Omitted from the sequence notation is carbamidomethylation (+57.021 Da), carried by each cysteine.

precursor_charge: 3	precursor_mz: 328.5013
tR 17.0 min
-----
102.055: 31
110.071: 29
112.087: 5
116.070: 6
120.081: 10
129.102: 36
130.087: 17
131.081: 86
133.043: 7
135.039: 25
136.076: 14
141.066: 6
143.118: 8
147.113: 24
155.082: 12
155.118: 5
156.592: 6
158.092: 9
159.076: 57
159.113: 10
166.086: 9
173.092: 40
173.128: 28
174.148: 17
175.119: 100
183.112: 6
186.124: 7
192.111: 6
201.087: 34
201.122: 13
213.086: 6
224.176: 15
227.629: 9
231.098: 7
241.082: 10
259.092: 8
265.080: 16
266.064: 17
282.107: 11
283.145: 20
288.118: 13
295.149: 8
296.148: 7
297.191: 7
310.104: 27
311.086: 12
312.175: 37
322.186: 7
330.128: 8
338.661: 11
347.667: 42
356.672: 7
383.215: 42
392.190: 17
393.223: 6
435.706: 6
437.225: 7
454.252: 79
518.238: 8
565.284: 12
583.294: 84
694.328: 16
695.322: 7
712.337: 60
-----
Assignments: 175.119 = y_1 +R, 312.175 = y_2 +H, 156.592 = y_2 2+, 383.215 = y_3 +A, 192.111 = y_3 2+, 454.252 = y_4 +A, 227.629 = y_4 2+, 583.294 = y_5 +E, 712.337 = y_6 +E, 356.672 = y_6 2+, 392.190 = y_7 2+ +A, 435.706 = y_8 2+ +S, 201.122 = b_2 +LS, 158.092 = y_1-NH3, 295.149 = y_2-NH3, 437.225 = y_4-NH3, 565.284 = y_5-H2O, 283.145 = y_5-H2O 2+, 694.328 = y_6-H2O, 347.667 = y_6-H2O 2+, 183.112 = b_2-H2O, 173.128 = a_2, 131.081 = internal SA-CO, 141.066 = internal SA-H2O, 159.076 = internal SA, 173.092 = internal AE-CO, 201.087 = internal AE, 231.098 = internal EE-CO, 241.082 = internal EE-H2O, 259.092 = internal EE, 288.118 = internal SAE, 330.128 = internal AEE, 102.055 = imm E, 110.071 = imm H, 112.087 = imm R-NH3
Suggested sequence: LSAEEAAHR [0.99]
Modified residues: none; Elemental formula: C40H66N14O15; Calculated monoisotopic mass: 982.4832 Da; Share of listed intensity explained: 72%; Protein: Neurobeachin-like protein 2 (NBEAL2, Q6ZNJ1); Protein's organism: Homo sapiens; Observed mass: 982.482 Da

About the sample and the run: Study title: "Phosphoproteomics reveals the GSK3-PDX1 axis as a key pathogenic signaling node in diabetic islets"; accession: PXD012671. Species in the dataset: Homo sapiens and Mus musculus. The sample: material: pancreatic islets. The protease here was trypsin. The instrument was Q Exactive, and the fragmentation method was HCD.